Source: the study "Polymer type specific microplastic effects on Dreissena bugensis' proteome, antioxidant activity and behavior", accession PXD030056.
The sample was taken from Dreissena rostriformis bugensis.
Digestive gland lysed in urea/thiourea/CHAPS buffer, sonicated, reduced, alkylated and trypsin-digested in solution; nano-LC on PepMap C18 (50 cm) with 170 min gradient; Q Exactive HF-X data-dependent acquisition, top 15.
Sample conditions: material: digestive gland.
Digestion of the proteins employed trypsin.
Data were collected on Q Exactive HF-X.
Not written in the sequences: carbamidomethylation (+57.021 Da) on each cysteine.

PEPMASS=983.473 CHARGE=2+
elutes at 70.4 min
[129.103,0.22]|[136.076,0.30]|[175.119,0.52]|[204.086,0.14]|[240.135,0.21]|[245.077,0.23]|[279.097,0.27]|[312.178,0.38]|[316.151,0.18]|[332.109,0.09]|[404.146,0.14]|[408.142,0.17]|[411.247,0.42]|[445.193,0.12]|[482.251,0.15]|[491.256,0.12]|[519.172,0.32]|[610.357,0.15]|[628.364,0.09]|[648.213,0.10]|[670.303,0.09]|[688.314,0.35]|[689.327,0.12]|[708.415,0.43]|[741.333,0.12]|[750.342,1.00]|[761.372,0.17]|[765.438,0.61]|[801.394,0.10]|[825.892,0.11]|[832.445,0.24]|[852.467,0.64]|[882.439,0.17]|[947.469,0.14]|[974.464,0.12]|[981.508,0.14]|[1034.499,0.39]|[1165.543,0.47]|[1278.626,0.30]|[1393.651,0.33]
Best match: SDIEKDIMSDTSGHFKR (99%)
PTMs: none
Theoretical neutral mass: 1964.9262 Da
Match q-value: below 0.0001
Measured neutral mass: 1964.931 Da
Residues whose order the peaks leave open: S1-D2, T11-K16
Assignments:
[129.103,0.22] [none]|[136.076,0.30] [none]|[175.119,0.52] [y1]|[204.086,0.14] [none]|[240.135,0.21] [none]|[245.077,0.23] [none]|[279.097,0.27] [none]|[312.178,0.38] [none]|[316.151,0.18] [b3]|[332.109,0.09] [none]|[404.146,0.14] [none]|[408.142,0.17] [none]|[411.247,0.42] [none]|[445.193,0.12] [b4]|[482.251,0.15] [none]|[491.256,0.12] [none]|[519.172,0.32] [none]|[610.357,0.15] [none]|[628.364,0.09] [none]|[648.213,0.10] [none]|[670.303,0.09] [b6-H2O]|[688.314,0.35] [b6]|[689.327,0.12] [none]|[708.415,0.43] [none]|[741.333,0.12] [none]|[750.342,1.00] [none]|[761.372,0.17] [y13++]|[765.438,0.61] [none]|[801.394,0.10] [b7]|[825.892,0.11] [y14++]|[832.445,0.24] [y7]|[852.467,0.64] [none]|[882.439,0.17] [y15++]|[947.469,0.14] [y8]|[974.464,0.12] [precursor-H2O++]|[981.508,0.14] [none]|[1034.499,0.39] [y9]|[1165.543,0.47] [y10]|[1278.626,0.30] [y11]|[1393.651,0.33] [y12]